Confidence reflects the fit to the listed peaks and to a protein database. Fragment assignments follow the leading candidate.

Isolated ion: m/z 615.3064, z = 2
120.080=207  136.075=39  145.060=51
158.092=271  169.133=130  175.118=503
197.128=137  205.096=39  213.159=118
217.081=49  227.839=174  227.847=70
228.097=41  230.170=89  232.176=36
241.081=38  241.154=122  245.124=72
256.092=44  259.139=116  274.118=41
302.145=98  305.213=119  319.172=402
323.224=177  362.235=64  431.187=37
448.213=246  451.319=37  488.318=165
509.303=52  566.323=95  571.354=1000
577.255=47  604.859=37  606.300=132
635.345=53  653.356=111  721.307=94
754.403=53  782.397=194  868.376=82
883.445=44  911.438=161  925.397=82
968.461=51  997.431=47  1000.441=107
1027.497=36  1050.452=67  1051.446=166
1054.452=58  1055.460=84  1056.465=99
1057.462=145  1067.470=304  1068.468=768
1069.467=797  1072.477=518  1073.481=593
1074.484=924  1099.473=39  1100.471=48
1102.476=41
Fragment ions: 120.080 (imm(F)) | 158.092 (y1-NH3) | 175.118 (y1) | 245.124 (y2-NH3) | 302.145 (y3-NH3) | 305.213 (cleaved tag) | 319.172 (y3) | 362.235 (b1) | 431.187 (y4-NH3) | 448.213 (y4) | 509.303 (b2) | 566.323 (b3) | 577.255 (y5) | 606.300 (prec-H2O²⁺) | 635.345 (b4-H2O) | 653.356 (b4) | 721.307 (y7) | 754.403 (a5) | 782.397 (b5) | 868.376 (y8) | 883.445 (a6) | 911.438 (b6) | 968.461 (b7)
Candidate sequences:
- (tmtpro)-GFGSEEGSR (0.99)
Intensity explained: 29%; Cleavages seen: 8 of 8; Observed mass: 1228.598 Da; Order not shown by the fragments: none

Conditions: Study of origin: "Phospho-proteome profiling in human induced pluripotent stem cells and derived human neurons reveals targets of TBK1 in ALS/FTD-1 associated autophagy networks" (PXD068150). Sample species: Homo sapiens. Sample conditions: method: TMTpro 18-plex, Orbitrap HCD MS2. Enzyme: trypsin. Frag. method: HCD.